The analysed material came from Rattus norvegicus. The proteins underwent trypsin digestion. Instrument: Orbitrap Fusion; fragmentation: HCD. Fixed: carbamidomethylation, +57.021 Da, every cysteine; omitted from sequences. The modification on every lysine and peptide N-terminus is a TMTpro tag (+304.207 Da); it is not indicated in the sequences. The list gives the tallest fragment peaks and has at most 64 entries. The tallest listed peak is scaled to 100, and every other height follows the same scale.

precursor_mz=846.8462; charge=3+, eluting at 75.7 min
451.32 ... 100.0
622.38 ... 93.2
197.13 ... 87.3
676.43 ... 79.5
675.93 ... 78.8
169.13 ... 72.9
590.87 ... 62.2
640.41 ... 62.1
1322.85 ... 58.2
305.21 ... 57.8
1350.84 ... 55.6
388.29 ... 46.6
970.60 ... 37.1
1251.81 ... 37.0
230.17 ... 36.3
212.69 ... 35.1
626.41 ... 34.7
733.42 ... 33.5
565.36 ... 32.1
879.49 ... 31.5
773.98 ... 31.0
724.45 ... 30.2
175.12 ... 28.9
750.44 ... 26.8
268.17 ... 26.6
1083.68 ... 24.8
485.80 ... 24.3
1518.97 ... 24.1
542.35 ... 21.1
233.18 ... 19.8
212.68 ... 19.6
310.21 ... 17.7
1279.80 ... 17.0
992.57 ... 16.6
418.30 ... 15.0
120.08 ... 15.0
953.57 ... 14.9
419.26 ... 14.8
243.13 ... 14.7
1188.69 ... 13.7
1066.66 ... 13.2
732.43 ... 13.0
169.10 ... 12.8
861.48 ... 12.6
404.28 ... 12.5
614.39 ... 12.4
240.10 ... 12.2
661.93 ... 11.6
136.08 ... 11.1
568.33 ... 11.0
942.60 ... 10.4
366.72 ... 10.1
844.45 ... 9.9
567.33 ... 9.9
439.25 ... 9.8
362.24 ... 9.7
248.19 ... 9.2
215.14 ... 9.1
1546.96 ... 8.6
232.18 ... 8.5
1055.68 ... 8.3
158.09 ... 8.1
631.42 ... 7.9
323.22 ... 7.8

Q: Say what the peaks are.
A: y1 +K at 451.32, y2 +N at 565.36, y3 +G at 622.38, y4 +Q at 750.44, y5 +E at 879.49, y6 +I at 992.57, y8 +PV at 1188.69, b1 +G at 362.24, b3 +LR at 631.42, b6 +PLE at 970.60, b6 2+ at 485.80, b7 +L at 1083.68, b7 2+ at 542.35, b8 2+ +P at 590.87, b9 +V at 1279.80, b9 2+ at 640.41, b10 +A at 1350.84, b10 2+ at 675.93, b11 2+ +P at 724.45, b12 +V at 1546.96, b12 2+ at 773.98, y4-H2O at 732.43, y4-NH3 at 733.42, y5-H2O at 861.48, b3-NH3 at 614.39, b6-NH3 at 953.57, b7-NH3 at 1066.66, a6 at 942.60, a7 at 1055.68, a9 at 1251.81, a10 at 1322.85, a12 at 1518.97, internal-AP at 169.10, internal-PV-CO at 169.13, internal-PV at 197.13, internal-LE-CO at 215.14, internal-LE at 243.13, internal-PVA at 268.17, internal-LPV at 310.21, internal-ELPV at 439.25, intact tag at 305.21, b10 2+ iso1 at 676.43

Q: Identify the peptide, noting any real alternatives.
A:
1) GLRPLELPVAPVIEQGNK - 99%

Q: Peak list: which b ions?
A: b1, b3, b6, b7, b8, b9, b10, b11 and b12.